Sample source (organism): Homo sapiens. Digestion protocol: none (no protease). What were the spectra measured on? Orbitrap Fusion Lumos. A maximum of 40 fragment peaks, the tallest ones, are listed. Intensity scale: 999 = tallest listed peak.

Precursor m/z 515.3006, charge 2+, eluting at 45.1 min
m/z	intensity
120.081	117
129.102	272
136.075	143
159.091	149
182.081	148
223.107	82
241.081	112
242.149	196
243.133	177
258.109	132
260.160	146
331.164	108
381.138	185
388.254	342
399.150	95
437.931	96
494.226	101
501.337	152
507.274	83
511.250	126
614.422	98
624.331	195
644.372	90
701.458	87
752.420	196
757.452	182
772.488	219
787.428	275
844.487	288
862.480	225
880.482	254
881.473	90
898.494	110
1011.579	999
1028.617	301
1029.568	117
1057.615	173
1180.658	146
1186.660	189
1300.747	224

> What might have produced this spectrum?
QEASLIKQL (99%)

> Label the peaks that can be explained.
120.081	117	unknown
129.102	272	unknown
136.075	143	unknown
159.091	149	unknown
182.081	148	unknown
223.107	82	unknown
241.081	112	b2-17
242.149	196	y2-18
243.133	177	y2-17
258.109	132	b2
260.160	146	y2
331.164	108	unknown
381.138	185	unknown
388.254	342	y3
399.150	95	b4-17
437.931	96	unknown
494.226	101	unknown
501.337	152	y4
507.274	83	unknown
511.250	126	b5-18
614.422	98	y5
624.331	195	b6-18
644.372	90	unknown
701.458	87	y6
752.420	196	b7-18
757.452	182	unknown
772.488	219	y7
787.428	275	unknown
844.487	288	unknown
862.480	225	unknown
880.482	254	b8-18
881.473	90	b8-17
898.494	110	b8
1011.579	999	unknown
1028.617	301	unknown
1029.568	117	unknown
1057.615	173	unknown
1180.658	146	unknown
1186.660	189	unknown
1300.747	224	unknown